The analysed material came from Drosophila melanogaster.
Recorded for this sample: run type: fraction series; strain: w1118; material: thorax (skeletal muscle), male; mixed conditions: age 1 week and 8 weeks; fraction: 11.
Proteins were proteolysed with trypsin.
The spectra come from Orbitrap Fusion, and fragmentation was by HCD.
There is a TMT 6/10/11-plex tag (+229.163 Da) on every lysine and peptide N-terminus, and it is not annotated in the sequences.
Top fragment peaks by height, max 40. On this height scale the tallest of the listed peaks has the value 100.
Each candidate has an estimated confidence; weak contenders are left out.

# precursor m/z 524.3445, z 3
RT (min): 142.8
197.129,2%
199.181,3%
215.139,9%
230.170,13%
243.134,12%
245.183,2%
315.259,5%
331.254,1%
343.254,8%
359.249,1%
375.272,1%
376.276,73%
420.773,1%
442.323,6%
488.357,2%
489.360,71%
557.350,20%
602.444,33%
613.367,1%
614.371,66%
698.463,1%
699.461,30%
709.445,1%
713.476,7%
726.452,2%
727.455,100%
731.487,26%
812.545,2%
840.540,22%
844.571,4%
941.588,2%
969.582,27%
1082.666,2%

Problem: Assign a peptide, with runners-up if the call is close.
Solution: IVDGIIELLK 99%

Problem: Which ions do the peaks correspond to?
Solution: 376.276 y1, 489.360 y2, 245.183 y2^2, 602.444 y3, 731.487 y4, 844.571 y5, 343.254 b1, 442.323 b2, 557.350 b3, 614.371 b4, 727.455 b5, 840.540 b6, 969.582 b7, 1082.666 b8, 359.249 y1-NH3, 713.476 y4-H2O, 709.445 b5-H2O, 315.259 a1, 699.461 a5, 812.545 a6, 941.588 a7, 215.139 int(IE-CO), 243.134 int(IE), 230.170 cleaved tag

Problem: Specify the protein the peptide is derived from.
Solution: Dynactin subunit 1 (DCTN1-p150, P13496), residues 726 to 735.

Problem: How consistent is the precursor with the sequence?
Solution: The calculated m/z is 524.3443, so the error is +0.3 ppm.

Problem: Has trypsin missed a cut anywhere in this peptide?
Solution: It has none.